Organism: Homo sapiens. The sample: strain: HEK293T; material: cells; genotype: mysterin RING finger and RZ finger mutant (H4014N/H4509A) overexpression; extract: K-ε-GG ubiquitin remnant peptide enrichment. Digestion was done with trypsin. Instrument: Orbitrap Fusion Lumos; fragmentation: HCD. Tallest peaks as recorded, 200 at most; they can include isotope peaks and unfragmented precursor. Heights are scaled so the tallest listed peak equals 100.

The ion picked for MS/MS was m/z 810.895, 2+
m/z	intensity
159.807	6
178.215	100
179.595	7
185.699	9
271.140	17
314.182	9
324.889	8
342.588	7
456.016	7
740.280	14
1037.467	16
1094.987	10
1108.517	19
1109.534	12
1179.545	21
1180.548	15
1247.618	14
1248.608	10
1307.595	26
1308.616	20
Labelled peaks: 1037.467 = y8 | 1108.517 = y9 +A | 1179.545 = y10 +A | 1307.595 = y11 +Q | 314.182 = b2 +AK(gg) | 271.140 = int QAA | 1180.548 = y10+i
Putative peptide: AK(gg)QAATMSEVEWR
Est. probability: 0.90
Formula: C68H109N21O23S; Explained intensity: 35%; Bonds covered: 4 of 12; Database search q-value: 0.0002; Source protein: Signal recognition particle subunit SRP68 (SRP68, Q9UHB9); Residues: 287-299; Species: Homo sapiens; Precursor neutral mass: 1619.775 Da